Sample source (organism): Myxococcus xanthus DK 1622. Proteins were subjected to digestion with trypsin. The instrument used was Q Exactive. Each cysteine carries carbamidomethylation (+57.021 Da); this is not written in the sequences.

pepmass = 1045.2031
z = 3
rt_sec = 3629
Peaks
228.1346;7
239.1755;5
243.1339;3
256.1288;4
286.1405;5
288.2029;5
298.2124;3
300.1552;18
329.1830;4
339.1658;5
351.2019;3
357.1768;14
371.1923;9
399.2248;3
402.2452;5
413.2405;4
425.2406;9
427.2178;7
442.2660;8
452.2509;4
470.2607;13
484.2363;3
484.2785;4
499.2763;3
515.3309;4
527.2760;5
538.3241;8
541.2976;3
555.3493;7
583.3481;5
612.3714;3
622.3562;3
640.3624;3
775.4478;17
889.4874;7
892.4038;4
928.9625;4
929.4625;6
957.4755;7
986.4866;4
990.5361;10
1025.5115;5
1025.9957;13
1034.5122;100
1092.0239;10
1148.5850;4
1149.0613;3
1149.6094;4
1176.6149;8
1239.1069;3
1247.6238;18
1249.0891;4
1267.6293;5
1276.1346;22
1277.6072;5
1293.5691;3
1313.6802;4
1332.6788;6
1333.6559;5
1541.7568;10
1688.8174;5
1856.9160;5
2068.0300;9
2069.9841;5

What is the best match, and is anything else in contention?
AVGELLGPTLDPGGPAFGGNHWTNPYLNIR (firm)

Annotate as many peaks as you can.
1034.5122: y19++
1276.1346: y24++
1247.6238: y23++
300.1552: int. GEL
775.4478: y6+
357.1768: b4+
470.2607: b5+
1025.9957: y19-NH3++
1092.0239: y20++
990.5361: y8+
1541.7568: y13+
2068.0300: y19+
1176.6149: y9+
442.2660: a5+
427.2178: int. PTLD
228.1346: b3+
889.4874: y7+
555.3493: a6+
957.4755: y17++
1332.6788: y25++
929.4625: y16++ M+1
288.2029: y2+
402.2452: y3+
1025.5115: y19-H2O++
1856.9160: y16+
1267.6293: y24-NH3++
339.1658: b4-H2O+
286.1405: int. VGE
583.3481: b6+
1688.8174: y14+
329.1830: a4+
452.2509: b5-H2O+
928.9625: y16++
413.2405: int. GELL
1313.6802: y10+
256.1288: int. GPT
515.3309: y4+
399.2248: int. VGEL
1239.1069: y23-NH3++
612.3714: a7+
640.3624: b7+
243.1339: int. EL
622.3562: b7-H2O+